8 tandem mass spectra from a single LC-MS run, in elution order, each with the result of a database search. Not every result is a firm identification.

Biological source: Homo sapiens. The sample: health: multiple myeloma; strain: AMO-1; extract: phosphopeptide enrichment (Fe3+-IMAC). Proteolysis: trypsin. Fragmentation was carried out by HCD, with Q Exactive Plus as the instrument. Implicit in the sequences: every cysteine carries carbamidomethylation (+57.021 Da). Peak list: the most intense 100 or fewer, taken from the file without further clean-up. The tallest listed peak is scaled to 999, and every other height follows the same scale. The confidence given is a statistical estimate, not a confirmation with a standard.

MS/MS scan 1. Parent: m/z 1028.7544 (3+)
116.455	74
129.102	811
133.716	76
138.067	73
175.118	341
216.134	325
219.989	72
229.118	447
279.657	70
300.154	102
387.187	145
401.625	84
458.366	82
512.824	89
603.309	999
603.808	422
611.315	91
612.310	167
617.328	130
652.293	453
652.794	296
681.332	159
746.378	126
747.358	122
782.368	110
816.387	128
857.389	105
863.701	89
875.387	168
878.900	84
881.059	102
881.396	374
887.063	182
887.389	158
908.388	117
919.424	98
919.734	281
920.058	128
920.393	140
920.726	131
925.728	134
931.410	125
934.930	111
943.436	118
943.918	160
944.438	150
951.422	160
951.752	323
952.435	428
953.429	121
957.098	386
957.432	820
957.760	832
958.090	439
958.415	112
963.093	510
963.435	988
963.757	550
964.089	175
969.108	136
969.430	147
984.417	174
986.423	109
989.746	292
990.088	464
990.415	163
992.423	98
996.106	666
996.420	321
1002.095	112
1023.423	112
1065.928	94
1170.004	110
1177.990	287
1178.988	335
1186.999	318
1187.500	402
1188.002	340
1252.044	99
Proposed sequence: IDAS[Phospho]KNEEDEGHSNSS[Phospho]PRHSEAATAQR as its M+1 isotope
Confidence in the match: 0.55
Next best: IDAS[Phospho]KNEEDEGHSNSSPRHS[Phospho]EAATAQR as its M+1 isotope, probability 0.15; IDAS[Phospho]KNEEDEGHSNS[Phospho]SPRHSEAATAQR as its M+1 isotope, probability 0.10
The fragments leave the site open.
Annotation (top candidate): y1 175.12, b2 229.12, b3 300.15, y11-H2O(2+) 603.31, y11-H2O(2+) M+1 603.81, b6-H3PO4 611.32, y11(2+) 612.31, y6 617.33, y7 746.38, y14-H3PO4(2+) 747.36, y8-NH3 816.39, y16(2+) 908.39, y18-H3PO4(2+) 952.44, b9-H3PO4 984.42, y18-H2O(2+) 992.42, y21-H2O(2+) 1178.99

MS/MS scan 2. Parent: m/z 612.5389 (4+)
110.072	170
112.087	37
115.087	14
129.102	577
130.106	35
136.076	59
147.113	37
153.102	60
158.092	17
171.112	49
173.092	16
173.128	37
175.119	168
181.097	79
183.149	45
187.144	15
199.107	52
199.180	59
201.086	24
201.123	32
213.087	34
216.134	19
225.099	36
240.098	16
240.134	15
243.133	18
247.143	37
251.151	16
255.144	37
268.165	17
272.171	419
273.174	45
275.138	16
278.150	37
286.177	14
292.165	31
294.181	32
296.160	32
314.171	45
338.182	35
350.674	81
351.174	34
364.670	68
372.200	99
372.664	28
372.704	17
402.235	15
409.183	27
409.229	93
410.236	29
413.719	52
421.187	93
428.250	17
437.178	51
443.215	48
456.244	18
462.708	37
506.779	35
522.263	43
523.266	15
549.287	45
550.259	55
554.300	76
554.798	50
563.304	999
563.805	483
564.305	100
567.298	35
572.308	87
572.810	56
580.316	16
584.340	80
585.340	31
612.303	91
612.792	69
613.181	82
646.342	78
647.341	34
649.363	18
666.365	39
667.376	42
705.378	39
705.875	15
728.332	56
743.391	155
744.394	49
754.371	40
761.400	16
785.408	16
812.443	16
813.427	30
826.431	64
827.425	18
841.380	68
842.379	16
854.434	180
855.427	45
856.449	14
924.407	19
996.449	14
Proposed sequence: KYPDSHLPTLGSKT[Phospho]PPAS[Phospho]PHR as its M+1 isotope
Confidence in the match: 0.75
Next best: KYPDSHLPTLGS[Phospho]KTPPAS[Phospho]PHR as its M+1 isotope, probability 0.10; KYPDSHLPT[Phospho]LGSKTPPAS[Phospho]PHR as its M+1 isotope, probability 0.05
The fragments leave the site open.
Annotation (top candidate): immonium H 110.07, immonium R-NH3 112.09, immonium Y 136.08, y1-NH3 158.09, y1 175.12, b2-NH3 275.14, b2 292.17, int SHL 338.18, b6(2+) 364.67, y7-H3PO4(2+) 372.20, y6(2+) 372.66, y7-H3PO4(2+) M+1 372.70, y3 409.23, y3 M+1 410.24, y7(2+) 421.19, int PDSH 437.18, int PTLGS 456.24, y8-H3PO4(2+) 462.71, y5-H3PO4 549.29, int PDSHL 550.26, int PTLGSK 584.34, int PTLGSK M+1 585.34, y6-H3PO4 646.34, y6-H3PO4 M+1 647.34, b6 728.33, y7-H3PO4 743.39, y7-H3PO4 M+1 744.39, y14-H3PO4(2+) 754.37, y7 841.38, y7 M+1 842.38, y8-H3PO4 924.41

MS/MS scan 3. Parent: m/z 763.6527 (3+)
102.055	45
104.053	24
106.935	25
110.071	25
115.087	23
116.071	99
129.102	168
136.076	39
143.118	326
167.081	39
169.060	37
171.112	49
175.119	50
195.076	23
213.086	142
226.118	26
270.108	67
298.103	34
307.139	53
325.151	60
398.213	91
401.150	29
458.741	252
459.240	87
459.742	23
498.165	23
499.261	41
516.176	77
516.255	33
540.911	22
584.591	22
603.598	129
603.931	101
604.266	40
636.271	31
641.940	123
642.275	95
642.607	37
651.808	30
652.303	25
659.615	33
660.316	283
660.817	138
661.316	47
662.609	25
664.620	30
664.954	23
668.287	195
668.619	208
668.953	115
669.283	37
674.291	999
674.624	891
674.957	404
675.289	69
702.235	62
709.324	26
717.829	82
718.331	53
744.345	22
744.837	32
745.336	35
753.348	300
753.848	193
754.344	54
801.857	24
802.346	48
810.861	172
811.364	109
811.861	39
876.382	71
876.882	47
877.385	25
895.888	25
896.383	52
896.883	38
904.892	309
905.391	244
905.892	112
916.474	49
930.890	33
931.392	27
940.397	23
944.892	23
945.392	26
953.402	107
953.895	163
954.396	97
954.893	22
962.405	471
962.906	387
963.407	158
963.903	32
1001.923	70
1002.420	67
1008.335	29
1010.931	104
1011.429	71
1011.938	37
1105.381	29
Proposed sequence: GLPN[Deamidated]GMDADCKDFNRT[Phospho]PGSR
Confidence in the match: 0.90
Annotation: immonium M 104.05, a2 143.12, b2 171.11, y1 175.12, y4-H2O 398.21, int PN[Deamidated]GM 401.15, y8-H3PO4(2+) 458.74, y8-H3PO4(2+) M+1 459.24, y8-H3PO4(2+) M+2 459.74, y5-H3PO4 499.26, y9-H3PO4(2+) 516.26, y11-H3PO4(2+) 660.32, y11-H3PO4(2+) M+1 660.82, y11-H3PO4(2+) M+2 661.32, b7-H2O 668.29, y11(2+) 709.32, y12-H3PO4(2+) 717.83, y12-H3PO4(2+) M+1 718.33, y6 753.35, y13(2+) 802.35, y14-H3PO4(2+) 810.86, y14-H3PO4(2+) M+1 811.36, y14-H3PO4(2+) M+2 811.86, y15-H3PO4(2+) 876.38, y15-H3PO4(2+) M+1 876.88, y15-H3PO4(2+) M+2 877.39, y16-H3PO4(2+) 904.89, y16-H3PO4(2+) M+1 905.39, y16-H3PO4(2+) M+2 905.89, y8-H3PO4 916.47, y16-H2O(2+) 944.89, y16-H2O(2+) M+1 945.39, y16(2+) 953.90, y16(2+) M+1 954.40, y16(2+) M+2 954.89, y17-H3PO4(2+) 962.41, y17-H3PO4(2+) M+1 962.91, y17-H3PO4(2+) M+2 963.41, y17-H3PO4(2+) M+3 963.90, y18-H3PO4(2+) 1010.93, y18-H3PO4(2+) M+1 1011.43, y18-H3PO4(2+) M+2 1011.94

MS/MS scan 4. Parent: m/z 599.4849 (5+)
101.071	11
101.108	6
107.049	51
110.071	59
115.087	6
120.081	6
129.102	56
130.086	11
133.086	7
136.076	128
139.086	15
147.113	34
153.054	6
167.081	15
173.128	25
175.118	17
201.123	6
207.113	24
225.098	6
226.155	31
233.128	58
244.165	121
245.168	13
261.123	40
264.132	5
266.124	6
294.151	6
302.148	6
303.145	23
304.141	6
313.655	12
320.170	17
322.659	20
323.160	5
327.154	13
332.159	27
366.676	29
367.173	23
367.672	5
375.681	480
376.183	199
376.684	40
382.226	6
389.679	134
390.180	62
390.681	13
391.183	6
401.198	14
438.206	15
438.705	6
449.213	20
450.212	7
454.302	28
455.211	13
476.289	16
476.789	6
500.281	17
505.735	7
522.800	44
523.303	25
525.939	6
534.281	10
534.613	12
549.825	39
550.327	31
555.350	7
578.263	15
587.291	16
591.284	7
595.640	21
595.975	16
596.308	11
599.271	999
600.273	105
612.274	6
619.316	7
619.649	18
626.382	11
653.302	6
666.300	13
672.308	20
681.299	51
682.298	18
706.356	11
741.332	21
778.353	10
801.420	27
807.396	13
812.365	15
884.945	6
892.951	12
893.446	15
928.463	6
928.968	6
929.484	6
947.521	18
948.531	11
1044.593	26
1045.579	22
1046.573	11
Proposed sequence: YREYS[Phospho]PPYAPSHQQYPPSHATPLPK as its M+2 isotope
Confidence in the match: 0.98
Annotation: immonium Q 101.07, immonium K 101.11, immonium H 110.07, y1-H2O 129.10, y1-NH3 130.09, immonium Y 136.08, y1 147.11, y2-H2O 226.16, y2 244.17, y2 M+1 245.17, b2-NH3 303.15, b2 320.17, int PYA 332.16, y7(2+) 382.23, b6-H3PO4(2+) 389.68, b6-H3PO4(2+) M+1 390.18, b6-H3PO4(2+) M+2 390.68, b6-H3PO4(2+) M+3 391.18, b7-H3PO4(2+) 438.21, b7-H3PO4(2+) M+1 438.71, b3 449.21, int PSHQ 450.21, y4 454.30, y10(2+) 522.80, y10(2+) M+1 523.30, y14(3+) 534.28, y14(3+) M+1 534.61, y5 555.35, int PSHQQ 578.26, int PPSHAT 591.28, y16(3+) 595.64, y16(3+) M+1 595.98, y16(3+) M+2 596.31, b4 612.27, y17(3+) 619.32, y17(3+) M+1 619.65, y6 626.38, int PYAPSH 653.30, b5-H3PO4 681.30, b5-H3PO4 M+1 682.30, int PSHQQY 741.33, b6-H3PO4 778.35, y16(2+) 892.95, y16(2+) M+1 893.45, y17(2+) 928.46, y17(2+) M+1 928.97, y9 947.52, y9 M+1 948.53, y10 1044.59

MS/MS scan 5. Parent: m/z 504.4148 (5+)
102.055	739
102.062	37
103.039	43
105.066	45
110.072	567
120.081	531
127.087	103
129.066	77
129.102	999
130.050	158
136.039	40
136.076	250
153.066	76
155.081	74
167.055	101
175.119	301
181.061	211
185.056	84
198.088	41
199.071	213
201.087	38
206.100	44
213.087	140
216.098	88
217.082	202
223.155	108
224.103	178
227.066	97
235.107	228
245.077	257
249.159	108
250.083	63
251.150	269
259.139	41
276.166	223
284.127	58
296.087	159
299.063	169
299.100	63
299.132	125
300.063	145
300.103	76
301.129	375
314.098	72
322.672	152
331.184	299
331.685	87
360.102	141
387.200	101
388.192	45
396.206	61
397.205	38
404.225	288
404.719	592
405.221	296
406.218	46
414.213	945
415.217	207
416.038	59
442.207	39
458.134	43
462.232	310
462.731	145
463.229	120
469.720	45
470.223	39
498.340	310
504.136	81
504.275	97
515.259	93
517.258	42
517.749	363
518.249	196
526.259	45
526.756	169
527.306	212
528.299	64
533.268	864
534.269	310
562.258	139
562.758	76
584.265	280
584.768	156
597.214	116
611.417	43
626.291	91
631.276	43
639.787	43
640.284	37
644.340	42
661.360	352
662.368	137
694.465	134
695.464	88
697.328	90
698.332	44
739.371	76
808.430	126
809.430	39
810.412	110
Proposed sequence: IYHLPDAES[Phospho]DEDEDFKEQTR as its M+1 isotope
Confidence in the match: 0.98
Annotation: immonium E 102.06, immonium H 110.07, immonium F 120.08, immonium Y 136.08, y1 175.12, int AE 201.09, int PD 213.09, int DE-CO 217.08, int HL-CO 223.16, int DE-H2O 227.07, int DE 245.08, a2 249.16, int HL 251.15, y2 276.17, int YH 301.13, y5-NH3(2+) 322.67, y5(2+) 331.18, y5(2+) M+1 331.69, int DED 360.10, y3-NH3 387.20, b3-H2O 396.21, int LPDA 397.21, y3 404.23, y6(2+) 404.72, y6(2+) M+1 405.22, b3 414.21, b3 M+1 415.22, y7(2+) 462.23, y7(2+) M+1 462.73, int HLPD 463.23, y4-H2O 515.26, y8-H2O(2+) 517.75, y8-H2O(2+) M+1 518.25, y8(2+) 526.76, y4 533.27, y4 M+1 534.27, b10-H3PO4(2+) 562.26, b10-H3PO4(2+) M+1 562.76, y9(2+) 584.27, y9(2+) M+1 584.77, y10-H2O(2+) 639.79, y10-H2O(2+) M+1 640.28, y5-NH3 644.34, y5 661.36, y5 M+1 662.37, b6 739.37, y6 808.43, y6 M+1 809.43, b7 810.41

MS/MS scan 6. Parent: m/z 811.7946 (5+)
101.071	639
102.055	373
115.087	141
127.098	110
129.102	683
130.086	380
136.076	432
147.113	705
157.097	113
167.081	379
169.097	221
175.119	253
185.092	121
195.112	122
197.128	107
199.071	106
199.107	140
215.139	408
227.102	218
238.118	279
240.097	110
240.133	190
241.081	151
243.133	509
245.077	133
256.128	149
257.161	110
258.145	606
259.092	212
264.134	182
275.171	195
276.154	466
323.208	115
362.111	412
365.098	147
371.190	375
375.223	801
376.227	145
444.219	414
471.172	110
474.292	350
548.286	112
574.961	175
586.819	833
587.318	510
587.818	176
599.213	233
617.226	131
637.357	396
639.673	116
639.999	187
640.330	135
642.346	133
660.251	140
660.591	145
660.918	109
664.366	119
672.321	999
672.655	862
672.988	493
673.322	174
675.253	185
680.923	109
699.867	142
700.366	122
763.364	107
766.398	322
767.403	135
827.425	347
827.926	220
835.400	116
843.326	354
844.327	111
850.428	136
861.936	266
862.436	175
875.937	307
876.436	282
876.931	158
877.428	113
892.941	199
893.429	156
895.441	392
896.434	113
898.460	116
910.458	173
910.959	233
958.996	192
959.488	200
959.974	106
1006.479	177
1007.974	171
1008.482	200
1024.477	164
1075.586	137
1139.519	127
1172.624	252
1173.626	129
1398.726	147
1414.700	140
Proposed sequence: LEQPEEDKYSKPTAPAPSAPPS[Phospho]PSAPEPPKADLFEQK as its M+1 isotope
Confidence in the match: 0.90
Annotation: immonium Q 101.07, immonium E 102.06, y1-H2O 129.10, y1-NH3 130.09, immonium Y 136.08, y1 147.11, a2 215.14, int APS-H2O 238.12, int APA 240.13, b2 243.13, int APS 256.13, y2-H2O 257.16, y2-NH3 258.15, y2 275.17, int PPK 323.21, int PPS[Phospho] 362.11, b3 371.19, int PEED 471.17, y10(2+) 586.82, y10(2+) M+1 587.32, y10(2+) M+2 587.82, y5 664.37, y18(3+) 672.32, y18(3+) M+1 672.66, y18(3+) M+2 672.99, y18(3+) M+3 673.32, y12(2+) 699.87, y12(2+) M+1 700.37, y15(2+) 827.43, y15(2+) M+1 827.93, y7 850.43, y16-H3PO4(2+) 861.94, y16-H3PO4(2+) M+1 862.44, b16(2+) 892.94, y17-H3PO4(2+) 910.46, y17-H3PO4(2+) M+1 910.96, y18-H3PO4(2+) 959.00, y18(2+) 1007.97, y18(2+) M+1 1008.48, y9 1075.59, y10 1172.62, y10 M+1 1173.63, y12 1398.73

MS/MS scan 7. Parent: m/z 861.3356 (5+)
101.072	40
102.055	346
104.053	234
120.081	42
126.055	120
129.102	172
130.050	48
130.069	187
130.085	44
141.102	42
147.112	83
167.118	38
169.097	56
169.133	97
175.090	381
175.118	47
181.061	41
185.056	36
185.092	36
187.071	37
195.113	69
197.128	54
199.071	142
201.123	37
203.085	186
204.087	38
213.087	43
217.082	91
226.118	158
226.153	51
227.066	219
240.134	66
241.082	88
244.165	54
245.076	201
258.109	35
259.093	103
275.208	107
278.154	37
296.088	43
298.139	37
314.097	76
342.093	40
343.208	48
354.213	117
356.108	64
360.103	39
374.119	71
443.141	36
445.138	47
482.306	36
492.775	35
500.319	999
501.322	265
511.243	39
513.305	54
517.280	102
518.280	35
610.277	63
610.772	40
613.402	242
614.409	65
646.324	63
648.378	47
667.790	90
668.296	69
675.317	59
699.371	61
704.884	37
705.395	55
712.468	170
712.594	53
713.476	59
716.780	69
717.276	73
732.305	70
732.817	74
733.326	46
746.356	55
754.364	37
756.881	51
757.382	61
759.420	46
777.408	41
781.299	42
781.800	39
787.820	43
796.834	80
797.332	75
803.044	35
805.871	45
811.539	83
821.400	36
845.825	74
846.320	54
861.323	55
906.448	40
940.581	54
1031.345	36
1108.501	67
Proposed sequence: MAPPPKEVEEDS[Phospho]EDEEMS[Phospho]EDEEDDS[Phospho]SGEEVVIPQKK
Confidence in the match: 0.45
Next best: MAPPPKEVEEDS[Phospho]EDEEMS[Phospho]EDEEDDSS[Phospho]GEEVVIPQKK, probability 0.30
The fragments leave the site open.
Annotation (top candidate): immonium Q 101.07, immonium E 102.06, immonium M 104.05, y1-H2O 129.10, y1-NH3 130.09, y1 147.11, a2 175.09, b2 203.09, b2 M+1 204.09, y2 275.21, int EDD-H2O 342.09, int PQK 354.21, int EED-H2O 356.11, int EDD 360.10, int EED 374.12, y4-H2O 482.31, y4 500.32, y4 M+1 501.32, y5 613.40, y5 M+1 614.41, y13-H3PO4(2+) 699.37, y6 712.47, y6 M+1 713.48, y14-H3PO4(2+) 756.88, y14-H3PO4(2+) M+1 757.38, y14(2+) 805.87, y7 811.54, y15-H3PO4(2+) 821.40, y8 940.58

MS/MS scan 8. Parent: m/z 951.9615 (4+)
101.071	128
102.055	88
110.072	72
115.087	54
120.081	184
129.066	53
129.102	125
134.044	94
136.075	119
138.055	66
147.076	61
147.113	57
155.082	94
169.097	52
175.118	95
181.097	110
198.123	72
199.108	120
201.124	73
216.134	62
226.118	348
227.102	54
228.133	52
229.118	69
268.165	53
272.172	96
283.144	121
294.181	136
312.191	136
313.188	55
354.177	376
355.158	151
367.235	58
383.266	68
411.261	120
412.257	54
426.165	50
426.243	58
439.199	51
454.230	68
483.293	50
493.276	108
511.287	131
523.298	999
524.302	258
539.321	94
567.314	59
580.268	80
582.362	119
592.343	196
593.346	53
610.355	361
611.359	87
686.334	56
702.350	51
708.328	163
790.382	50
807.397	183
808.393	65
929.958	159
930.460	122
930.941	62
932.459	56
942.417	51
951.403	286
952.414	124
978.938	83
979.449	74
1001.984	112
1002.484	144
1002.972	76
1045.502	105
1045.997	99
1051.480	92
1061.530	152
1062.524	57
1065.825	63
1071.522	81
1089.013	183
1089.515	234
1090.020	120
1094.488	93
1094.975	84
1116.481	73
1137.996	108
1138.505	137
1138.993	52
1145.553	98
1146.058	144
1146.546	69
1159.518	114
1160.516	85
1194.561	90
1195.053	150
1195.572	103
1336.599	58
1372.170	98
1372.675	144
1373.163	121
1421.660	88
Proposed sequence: GAAPTLVPQQPEQVLSSGSPAASEARDPGVSES[Phospho]PPPGR as its M+1 isotope
Confidence in the match: 0.45
Next best: GAAPTLVPQQPEQVLSSGSPAASEARDPGVS[Phospho]ESPPPGR as its M+1 isotope, probability 0.40
The fragments leave the site open.
Annotation (top candidate): a2 101.07, immonium E 102.06, b2 129.07, y1 175.12, int PTL-H2O 294.18, int PTL 312.19, int PQQ 354.18, int PTLV 411.26, y4 426.24, y9-H3PO4(2+) 454.23, a6 483.29, b6-H2O 493.28, b6 511.29, y5 523.30, y5 M+1 524.30, int PEQVL 567.31, y11(2+) 580.27, a7 582.36, b7-H2O 592.34, b7-H2O M+1 593.35, b7 610.36, b7 M+1 611.36, y14-H3PO4(2+) 702.35, int PQQPEQ 708.33, y19-H3PO4(2+) 929.96, y19-H3PO4(2+) M+1 930.46, y19(2+) 978.94, y21-H3PO4(2+) 1001.98, y21-H3PO4(2+) M+1 1002.48, y22-H3PO4(2+) 1045.50, y22-H3PO4(2+) M+1 1046.00, y11-H3PO4 1061.53, y11-H3PO4 M+1 1062.52, y23-H3PO4(2+) 1089.01, y23-H3PO4(2+) M+1 1089.52, y23-H3PO4(2+) M+2 1090.02, y22(2+) 1094.49, y23(2+) 1138.00, y23(2+) M+1 1138.51, y24-H3PO4(2+) 1145.55, y24-H3PO4(2+) M+1 1146.06, y11 1159.52, y11 M+1 1160.52, y24(2+) 1194.56, y24(2+) M+1 1195.05, y28-H3PO4(2+) 1372.17, y28-H3PO4(2+) M+1 1372.68